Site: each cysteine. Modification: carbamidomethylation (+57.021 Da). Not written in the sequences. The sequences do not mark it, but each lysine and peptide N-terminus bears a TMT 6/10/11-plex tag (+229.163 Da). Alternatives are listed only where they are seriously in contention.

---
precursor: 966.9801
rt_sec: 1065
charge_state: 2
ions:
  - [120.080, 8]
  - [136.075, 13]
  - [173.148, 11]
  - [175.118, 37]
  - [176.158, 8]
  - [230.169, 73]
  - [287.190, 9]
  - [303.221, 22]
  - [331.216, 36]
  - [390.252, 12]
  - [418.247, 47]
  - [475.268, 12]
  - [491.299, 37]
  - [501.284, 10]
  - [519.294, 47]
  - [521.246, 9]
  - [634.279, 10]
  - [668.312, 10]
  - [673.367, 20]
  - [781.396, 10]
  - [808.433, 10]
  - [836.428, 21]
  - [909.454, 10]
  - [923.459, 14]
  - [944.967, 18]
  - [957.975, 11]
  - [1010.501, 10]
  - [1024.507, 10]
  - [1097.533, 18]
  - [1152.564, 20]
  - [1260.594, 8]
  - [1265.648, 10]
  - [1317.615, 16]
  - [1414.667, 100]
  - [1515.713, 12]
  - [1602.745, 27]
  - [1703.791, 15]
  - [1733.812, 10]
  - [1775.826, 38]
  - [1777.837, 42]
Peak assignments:
y1 175.118
y4 521.246
y5 668.312
y6 781.396
y7 909.454
y8 1010.501
y9 1097.533
y10 1260.594
y11 1317.615
y12 1414.667
y13 1515.713
y14 1602.745
b1 331.216
b2 418.247
b3 519.294
b5 673.367
b6 836.428
b7 923.459
b8 1024.507
b9 1152.564
b10 1265.648
b3-H2O 501.284
a1 303.221
a2 390.252
a3 491.299
a6 808.433
prec-H2O 2+ 957.975
internal PGYSTQ 634.279
F immonium 120.080
Y immonium 136.075
whole tag 230.169
Peptide: TSTPGYSTQLFCSVR (0.99)
Molecular formula: C81[13C]4H134N21[15N]O27S | Calculated mass: 1931.9614 Da | Error: -8.1 ppm | Backbone bonds with an ion: 12 of 14 | Precursor neutral mass: 1931.946 Da | Order not fixed by the main ion series: C12-V14

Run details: Enzyme used for proteolysis: trypsin. Fragmentation type: HCD.